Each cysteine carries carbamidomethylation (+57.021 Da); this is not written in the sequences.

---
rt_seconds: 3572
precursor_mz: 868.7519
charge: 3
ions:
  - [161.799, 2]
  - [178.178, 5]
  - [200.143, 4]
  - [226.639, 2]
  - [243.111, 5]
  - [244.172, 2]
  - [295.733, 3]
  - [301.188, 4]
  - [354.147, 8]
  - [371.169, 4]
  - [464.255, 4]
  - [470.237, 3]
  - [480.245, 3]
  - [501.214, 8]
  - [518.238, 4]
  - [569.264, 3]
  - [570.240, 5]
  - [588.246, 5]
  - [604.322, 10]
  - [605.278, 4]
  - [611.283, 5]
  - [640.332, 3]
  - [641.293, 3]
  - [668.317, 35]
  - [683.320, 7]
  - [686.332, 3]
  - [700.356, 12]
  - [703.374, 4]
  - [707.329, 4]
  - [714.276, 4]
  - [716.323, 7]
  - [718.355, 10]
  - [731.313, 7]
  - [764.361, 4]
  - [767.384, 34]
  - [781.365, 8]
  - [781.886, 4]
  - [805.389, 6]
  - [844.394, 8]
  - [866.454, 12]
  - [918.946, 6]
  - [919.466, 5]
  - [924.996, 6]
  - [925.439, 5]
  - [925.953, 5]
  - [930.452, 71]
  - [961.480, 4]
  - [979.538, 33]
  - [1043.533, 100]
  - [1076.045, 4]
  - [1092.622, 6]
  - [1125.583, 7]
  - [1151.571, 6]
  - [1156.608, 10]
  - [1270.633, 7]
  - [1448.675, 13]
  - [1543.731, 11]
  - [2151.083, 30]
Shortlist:
1. QNQFSISATDAGNNILYVGM[Oxidation]YGPK | secure
Elemental formula: C114H174N30O38S | Cleavages seen: 16 of 23 | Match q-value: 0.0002 | Precursor neutral mass: 2603.234 Da | Order not fixed by the main ion series: Q1-N2, A8-N13, P23-K24
Matched peaks: 243.11 [b2], 244.17 [y2], 301.19 [y3], 354.15 [b3-NH3], 371.17 [b3], 464.26 [y4], 501.21 [b4-NH3], 518.24 [b4], 588.25 [b5-NH3], 605.28 [b5], 611.28 [y5], 668.32 [y6], 700.36 [b6-H2O], 718.36 [b6], 767.38 [y7], 805.39 [b7], 930.45 [y8], 979.54 [y9-CH4SO], 1043.53 [y9], 1092.62 [y10-CH4SO], 1156.61 [y10], 1270.63 [y11], 1448.68 [b14], 1543.73 [b15-H2O]

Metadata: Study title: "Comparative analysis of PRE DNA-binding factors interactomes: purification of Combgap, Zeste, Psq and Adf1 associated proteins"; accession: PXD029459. The sample originates from Drosophila melanogaster. Experimental condition: strain: S2 cells; material: nuclear extract; extract: immunoprecipitation eluate. The digest was prepared with trypsin. The experiment used Orbitrap Fusion Lumos as its mass spectrometer.